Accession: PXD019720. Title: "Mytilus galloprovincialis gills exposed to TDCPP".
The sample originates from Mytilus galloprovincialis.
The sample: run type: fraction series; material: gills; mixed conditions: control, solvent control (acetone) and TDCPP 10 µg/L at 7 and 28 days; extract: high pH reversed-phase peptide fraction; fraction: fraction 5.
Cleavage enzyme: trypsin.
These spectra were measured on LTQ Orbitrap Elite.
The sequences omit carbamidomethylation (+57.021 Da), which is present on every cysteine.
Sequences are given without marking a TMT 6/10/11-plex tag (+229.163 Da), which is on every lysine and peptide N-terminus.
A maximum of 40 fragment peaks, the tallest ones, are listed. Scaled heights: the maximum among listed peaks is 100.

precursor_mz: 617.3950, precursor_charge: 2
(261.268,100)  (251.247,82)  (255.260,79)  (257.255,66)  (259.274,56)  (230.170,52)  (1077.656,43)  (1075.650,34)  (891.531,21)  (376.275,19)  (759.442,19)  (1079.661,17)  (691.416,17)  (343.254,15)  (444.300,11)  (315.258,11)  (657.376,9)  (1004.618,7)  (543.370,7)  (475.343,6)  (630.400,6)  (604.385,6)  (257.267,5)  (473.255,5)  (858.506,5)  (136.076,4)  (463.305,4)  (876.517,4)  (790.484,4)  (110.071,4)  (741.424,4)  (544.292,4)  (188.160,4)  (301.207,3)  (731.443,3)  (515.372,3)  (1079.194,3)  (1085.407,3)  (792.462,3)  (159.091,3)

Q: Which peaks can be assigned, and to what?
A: cleaved tag = 230.170, y(6) = 891.531, y(1) = 376.275, b(5) = 759.442, y(4) = 691.416, b(1) = 343.254, b(2) = 444.300, a(1) = 315.258, b(3) = 543.370, y(2) = 475.343, b(4) = 630.400, y(3) = 604.385, b(6) = 858.506, y(5) = 790.484, b(5)-H2O = 741.424, a(5) = 731.443, a(3) = 515.372

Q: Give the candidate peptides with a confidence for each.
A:
1. ITVSEVK, 0.90
2. LTVSEVK, 0.05

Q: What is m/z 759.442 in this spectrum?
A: The annotation at m/z 759.442 is b(5), which stands for the first 5 residues (ITVSE), charge 1+.

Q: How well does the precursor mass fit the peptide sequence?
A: A theoretical m/z of 617.3946 puts the error at +0.7 ppm.

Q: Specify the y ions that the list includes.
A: y1, y2, y3, y4, y5 and y6.

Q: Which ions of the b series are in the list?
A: b1, b2, b3, b4, b5 and b6.